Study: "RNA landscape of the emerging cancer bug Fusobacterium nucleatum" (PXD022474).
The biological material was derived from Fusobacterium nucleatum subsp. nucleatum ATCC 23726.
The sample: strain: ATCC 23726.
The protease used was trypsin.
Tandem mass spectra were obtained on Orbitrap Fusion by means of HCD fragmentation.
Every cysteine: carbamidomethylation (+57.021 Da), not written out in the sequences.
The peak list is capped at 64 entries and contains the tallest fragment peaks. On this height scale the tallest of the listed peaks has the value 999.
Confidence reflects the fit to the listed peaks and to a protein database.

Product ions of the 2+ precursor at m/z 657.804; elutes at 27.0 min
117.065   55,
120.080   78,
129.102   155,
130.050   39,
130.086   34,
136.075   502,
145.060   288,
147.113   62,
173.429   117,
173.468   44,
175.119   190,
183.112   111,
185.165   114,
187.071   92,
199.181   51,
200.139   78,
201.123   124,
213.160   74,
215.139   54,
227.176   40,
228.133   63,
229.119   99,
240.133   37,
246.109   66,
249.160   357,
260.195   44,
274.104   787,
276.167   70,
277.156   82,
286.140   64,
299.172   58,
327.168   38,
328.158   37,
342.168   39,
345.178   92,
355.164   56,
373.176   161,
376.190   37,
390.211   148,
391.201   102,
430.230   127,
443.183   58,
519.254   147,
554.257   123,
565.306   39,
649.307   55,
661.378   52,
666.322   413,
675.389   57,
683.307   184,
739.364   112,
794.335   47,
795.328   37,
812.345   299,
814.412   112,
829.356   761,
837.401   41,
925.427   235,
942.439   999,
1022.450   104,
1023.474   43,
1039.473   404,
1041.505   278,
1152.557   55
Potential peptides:
1. SGEVLM(+31.99)FENTR (fairly confident, 90%)
Molecular formula: C54H87N15O21S
Intensity explained: 55%
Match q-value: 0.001
Source protein: Phosphoglycerate kinase (pgk, Q8RFN7)
Protein's organism: Fusobacterium nucleatum
Measured neutral mass: 1313.593 Da
Residues the ladder does not order: S1-G2
Peaks accounted for:
m/z 117.065: a2
m/z 120.080: Imm-F
m/z 145.060: b2
m/z 175.119: y1
m/z 185.165: int. VL-28
m/z 187.071: int. GE
m/z 201.123: int. EV-28
m/z 213.160: int. VL
m/z 229.119: int. EV
m/z 246.109: a3
m/z 274.104: b3
m/z 276.167: y2
m/z 286.140: int. GEV
m/z 345.178: a4
m/z 355.164: b4-18
m/z 373.176: b4
m/z 376.190: int. VLM(+31.99)
m/z 390.211: y3
m/z 519.254: y4
m/z 666.322: y5
m/z 829.356: y6
m/z 942.439: y7
m/z 1041.505: y8